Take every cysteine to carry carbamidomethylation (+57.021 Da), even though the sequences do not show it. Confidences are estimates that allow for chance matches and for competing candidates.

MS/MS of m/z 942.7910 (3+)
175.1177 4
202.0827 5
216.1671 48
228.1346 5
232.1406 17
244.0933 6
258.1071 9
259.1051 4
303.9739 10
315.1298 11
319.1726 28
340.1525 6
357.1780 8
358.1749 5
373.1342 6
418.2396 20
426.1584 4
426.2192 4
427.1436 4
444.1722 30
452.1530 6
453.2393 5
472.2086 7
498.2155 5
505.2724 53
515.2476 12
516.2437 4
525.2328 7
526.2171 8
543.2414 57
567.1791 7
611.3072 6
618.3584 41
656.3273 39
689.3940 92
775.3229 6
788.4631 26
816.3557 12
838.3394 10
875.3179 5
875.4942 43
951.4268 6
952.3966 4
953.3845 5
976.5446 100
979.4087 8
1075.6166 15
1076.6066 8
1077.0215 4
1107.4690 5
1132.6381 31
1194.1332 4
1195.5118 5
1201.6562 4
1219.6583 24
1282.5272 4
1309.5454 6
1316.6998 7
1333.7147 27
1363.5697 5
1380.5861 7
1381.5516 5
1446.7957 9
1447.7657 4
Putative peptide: ADQEVICYQDSALNSGVTSVALSVSGR
Confidence in the match: secure
Molecular formula: C117H192N34O45S
Calculated monoisotopic mass: 2825.3502 Da
Error: +0.4 ppm
Matched intensity: 82%
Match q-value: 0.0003
Source protein: Guanine nucleotide-binding protein G(I)/G(S)/G(T) subunit beta-3b isoform X1 (gnb3b, A0AC58HXX6)
Position in protein: 255-281
Species: Danio rerio
Observed mass: 2825.351 Da
Order not fixed by the main ion series: A1-Q3, D10-S11
Assigned peaks: 175.1177 [y1], 202.0827 [NS internal], 228.1346 [LN internal], 232.1406 [y2], 244.0933 [DQ internal], 258.1071 [QE internal], 259.1051 [NSG internal], 315.1298 [b3], 319.1726 [y3], 357.1780 [QEV internal], 358.1749 [NSGV internal], 373.1342 [DQE internal], 418.2396 [y4], 426.1584 [b4-18], 427.1436 [b4-17], 444.1722 [b4], 505.2724 [y5], 515.2476 [a5], 525.2328 [b5-18], 526.2171 [b5-17], 543.2414 [b5], 618.3584 [y6], 656.3273 [b6], 689.3940 [y7], 788.4631 [y8], 816.3557 [b7], 875.4942 [y9], 951.4268 [a8], 976.5446 [y10], 979.4087 [b8], 1075.6166 [y11], 1077.0215 [y21-18(2+)], 1107.4690 [b9], 1132.6381 [y12], 1201.6562 [y13-18], 1219.6583 [y13], 1309.5454 [b11], 1316.6998 [y14-17], 1333.7147 [y14], 1380.5861 [b12], 1446.7957 [y15]

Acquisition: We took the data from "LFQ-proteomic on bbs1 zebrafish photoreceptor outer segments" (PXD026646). This one is from Danio rerio. Sample details: material: photoreceptor outer segments (retina); genotype: wild type sibling; time: adult, 5 months; extract: sucrose gradient enriched outer segments. Protein cleavage by trypsin. Precursors were fragmented using HCD; instrument: Q Exactive HF.